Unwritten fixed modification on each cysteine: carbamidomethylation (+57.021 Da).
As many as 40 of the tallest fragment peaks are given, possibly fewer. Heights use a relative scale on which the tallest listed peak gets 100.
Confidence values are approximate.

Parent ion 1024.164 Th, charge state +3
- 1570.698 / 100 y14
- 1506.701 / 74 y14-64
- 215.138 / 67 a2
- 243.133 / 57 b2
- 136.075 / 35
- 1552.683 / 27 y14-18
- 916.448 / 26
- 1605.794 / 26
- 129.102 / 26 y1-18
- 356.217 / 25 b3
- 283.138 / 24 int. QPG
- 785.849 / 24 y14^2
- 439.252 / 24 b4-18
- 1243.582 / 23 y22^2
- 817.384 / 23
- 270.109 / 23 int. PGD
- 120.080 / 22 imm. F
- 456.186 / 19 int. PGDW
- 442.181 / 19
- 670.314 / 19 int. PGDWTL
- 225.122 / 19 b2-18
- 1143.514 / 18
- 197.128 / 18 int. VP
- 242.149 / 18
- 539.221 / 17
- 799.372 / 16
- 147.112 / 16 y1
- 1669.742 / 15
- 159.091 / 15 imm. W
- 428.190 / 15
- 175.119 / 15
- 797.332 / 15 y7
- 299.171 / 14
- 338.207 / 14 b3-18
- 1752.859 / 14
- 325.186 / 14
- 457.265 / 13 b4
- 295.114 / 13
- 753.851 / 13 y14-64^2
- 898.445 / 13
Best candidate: ELLTQPGDWTLFVPTNDAFKGM[Oxidation]TSEEK
How sure: 0.90
Also possible: nothing close
Mods: oxidation on M22
Calculated mass: 3069.4641 Da
Intensity explained: 68%
Backbone bonds with an ion: 7 of 26
Protein: Periostin (POSTN, Q15063)
Protein positions: 523-549
Species: Homo sapiens
Order taken from the database: E1-L2, P6-V13, P14-K20, G21-E26

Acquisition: Organism: Homo sapiens. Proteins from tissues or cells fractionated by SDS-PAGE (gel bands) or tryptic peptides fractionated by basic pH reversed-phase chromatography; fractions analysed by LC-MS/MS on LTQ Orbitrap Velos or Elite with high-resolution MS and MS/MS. The proteins were cleaved with trypsin. Fragment ions were generated by HCD.